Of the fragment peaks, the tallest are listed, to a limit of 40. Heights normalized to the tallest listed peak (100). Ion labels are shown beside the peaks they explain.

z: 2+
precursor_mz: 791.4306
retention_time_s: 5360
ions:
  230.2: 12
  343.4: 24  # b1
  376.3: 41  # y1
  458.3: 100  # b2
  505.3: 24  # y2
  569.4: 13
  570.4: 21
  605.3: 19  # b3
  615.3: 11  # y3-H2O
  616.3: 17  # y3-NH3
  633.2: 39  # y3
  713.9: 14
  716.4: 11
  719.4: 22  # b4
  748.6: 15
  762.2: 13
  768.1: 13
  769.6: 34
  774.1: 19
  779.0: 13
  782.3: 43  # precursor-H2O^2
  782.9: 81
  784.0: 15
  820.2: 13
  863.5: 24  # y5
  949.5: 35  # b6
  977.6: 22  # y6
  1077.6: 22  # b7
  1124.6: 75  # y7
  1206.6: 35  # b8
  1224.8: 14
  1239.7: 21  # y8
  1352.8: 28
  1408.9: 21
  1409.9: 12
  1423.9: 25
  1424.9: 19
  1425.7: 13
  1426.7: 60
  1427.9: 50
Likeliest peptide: [TMT6plex]-LDFNTEQEK[TMT6plex] [near certain, 99%]
Chemical formula: C64[13C]8H114N14[15N]2O23
Error: +0.9 ppm
Cleavages seen: 7 of 8
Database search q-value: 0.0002
Neutral mass: 1580.847 Da
Residues the ladder does not order: T5-E6

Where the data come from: Origin (species): Paratrimastix pyriformis. Conditions of this sample: material: cells; tmt channels: differential centrifugation subcellular fractions (LOPIT). The digestion used trypsin. Precursors were fragmented using CID; instrument: Orbitrap Fusion. The fragment scans are low resolution (about ±0.5 m/z).